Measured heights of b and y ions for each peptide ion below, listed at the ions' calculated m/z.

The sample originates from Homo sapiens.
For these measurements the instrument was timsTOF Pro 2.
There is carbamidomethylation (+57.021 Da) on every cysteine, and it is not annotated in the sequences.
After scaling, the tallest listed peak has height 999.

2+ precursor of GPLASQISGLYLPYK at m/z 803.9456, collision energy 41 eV
(268.166,375) = b3
(310.176,818) = y2
(339.203,630) = b4
(407.229,644) = y3
(426.235,892) = b5
(520.313,999) = y4
(554.293,302) = b6
(667.377,664) = b7
(683.376,389) = y5
(754.409,329) = b8
(811.431,463) = b9
(853.482,791) = y7
(924.515,161) = b10
(940.514,684) = y8
(1053.598,510) = y9
(1087.578,329) = b11
(1181.656,422) = y10
(1200.662,550) = b12
(1268.688,697) = y11
(1339.726,429) = y12
(1452.810,409) = y13

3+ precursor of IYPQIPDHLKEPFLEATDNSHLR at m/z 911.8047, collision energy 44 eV
(421.709,34) = y7++
(502.266,326) = b4
(539.290,213) = b9++
(615.350,270) = b5
(626.337,565) = y5
(700.352,580) = y12++
(741.364,210) = y6
(828.921,385) = y14++
(842.411,258) = y7
(846.461,217) = b14++
(910.983,123) = b15++
(913.449,999) = y8
(946.501,333) = b16++
(953.992,513) = y16++
(964.489,303) = b8
(1011.506,337) = y17++
(1042.491,284) = y9
(1060.032,314) = y18++
(1077.573,221) = b9
(1111.560,318) = b19++
(1116.574,262) = y19++
(1155.575,187) = y10
(1180.603,198) = y20++
(1229.130,251) = y21++
(1399.696,157) = y12

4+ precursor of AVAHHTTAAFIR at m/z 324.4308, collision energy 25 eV
(288.203,841) = y2
(379.209,614) = b4
(435.271,798) = y3
(506.309,999) = y4
(516.268,710) = b5
(577.346,622) = y5
(617.315,430) = b6
(678.393,535) = y6
(718.363,596) = b7
(779.441,868) = y7
(789.400,394) = b8
(860.437,526) = b9
(916.500,500) = y8

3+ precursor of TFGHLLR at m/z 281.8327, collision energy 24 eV
(269.677,891) = y4++
(288.203,542) = y2
(401.287,999) = y3
(538.346,805) = y4
(595.367,280) = y5

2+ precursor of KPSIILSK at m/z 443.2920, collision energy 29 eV
(347.229,470) = y3
(426.271,632) = b4
(460.313,617) = y4
(539.355,411) = b5
(660.429,610) = y6
(739.471,213) = b7
(757.482,999) = y7

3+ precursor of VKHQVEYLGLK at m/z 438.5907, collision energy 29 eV
(317.218,954) = y3
(365.230,795) = b3
(430.302,942) = y4
(543.801,999) = y9++
(592.357,681) = b5
(593.366,613) = y5
(721.399,443) = b6
(722.408,715) = y6
(821.477,806) = y7
(884.462,420) = b7
(949.535,488) = y8

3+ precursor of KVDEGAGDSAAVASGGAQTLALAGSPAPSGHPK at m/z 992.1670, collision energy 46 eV
(191.116,65) = y3++
(311.669,65) = y6++
(501.230,647) = b11++
(622.331,467) = y6
(686.821,704) = b16++
(772.347,395) = b8
(786.368,783) = b18++
(790.421,388) = y8
(836.892,604) = b19++
(877.453,381) = y9
(893.434,639) = b20++
(928.953,424) = b21++
(934.474,639) = y10
(985.495,431) = b22++
(987.524,597) = y22++
(1001.453,611) = b11
(1005.511,288) = y11
(1049.524,410) = b24++
(1093.040,999) = b25++
(1100.522,467) = b12
(1118.595,554) = y12
(1171.559,359) = b13
(1177.085,532) = b27++
(1189.632,331) = y13
(1302.716,395) = y14
(1366.168,834) = b31++
(1372.634,65) = b16

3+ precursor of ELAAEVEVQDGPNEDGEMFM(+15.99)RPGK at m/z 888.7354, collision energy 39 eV
(314.171,958) = b3
(385.208,859) = b4
(514.251,269) = b5
(613.319,374) = b6
(742.362,315) = b7
(762.334,549) = y13++
(790.845,58) = y14++
(841.430,286) = b8
(848.359,999) = y15++
(912.388,520) = y16++
(961.922,53) = y17++
(1026.443,619) = y18++
(1068.496,549) = y9
(1075.978,654) = y19++
(1084.516,298) = b10
(1140.499,590) = y20++
(1141.537,432) = b11
(1176.018,532) = y21++
(1211.536,520) = y22++

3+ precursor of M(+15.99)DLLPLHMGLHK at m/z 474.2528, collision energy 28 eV
(284.172,691) = y2
(361.692,525) = y6++
(376.154,313) = b3
(418.234,539) = y7++
(454.277,529) = y4
(466.760,396) = y8++
(489.238,184) = b4
(512.751,553) = b9++
(523.302,557) = y9++
(569.293,267) = b10++
(585.318,723) = y5
(586.291,336) = b5
(637.358,497) = y11++
(699.375,382) = b6
(722.377,999) = y6
(835.461,309) = y7
(836.433,216) = b7
(932.513,262) = y8

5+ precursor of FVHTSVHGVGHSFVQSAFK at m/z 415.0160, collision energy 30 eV
(294.181,574) = y2
(384.203,637) = b3
(404.709,897) = b7++
(433.219,755) = b8++
(452.250,755) = y4
(485.251,763) = b4
(511.264,606) = b10++
(572.283,551) = b5
(579.794,645) = b11++
(580.309,999) = y5
(623.310,747) = b12++
(671.351,472) = b6
(808.410,393) = b7
(865.432,755) = b8
(964.500,810) = b9
(1021.521,889) = b10

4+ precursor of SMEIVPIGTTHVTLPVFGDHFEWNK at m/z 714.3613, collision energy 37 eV
(219.080,570) = b2
(348.122,595) = b3
(430.706,509) = y6++
(447.235,668) = y3
(461.206,55) = b4
(560.275,784) = b5
(576.278,650) = y4
(583.797,999) = b11++
(590.265,435) = y9++
(639.799,245) = y10++
(657.328,392) = b6
(688.325,527) = y11++
(723.346,496) = y5
(744.867,564) = y12++
(838.458,221) = b16++
(860.405,294) = y6
(1014.502,380) = y17++
(1032.453,386) = y8
(1043.013,447) = y18++
(1099.555,264) = y19++
(1140.080,423) = b21++
(1148.081,496) = y20++
(1166.587,392) = b11
(1179.522,386) = y9
(1197.616,362) = y21++
(1254.158,411) = y22++
(1278.590,570) = y10
(1375.643,141) = y11
(1384.199,55) = y24++
(1488.727,55) = y12
(1589.775,202) = y13

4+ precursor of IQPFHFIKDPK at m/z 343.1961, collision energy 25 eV
(244.166,528) = y2
(486.271,347) = b4
(600.372,999) = y5
(623.330,652) = b5
(747.440,503) = y6
(770.398,743) = b6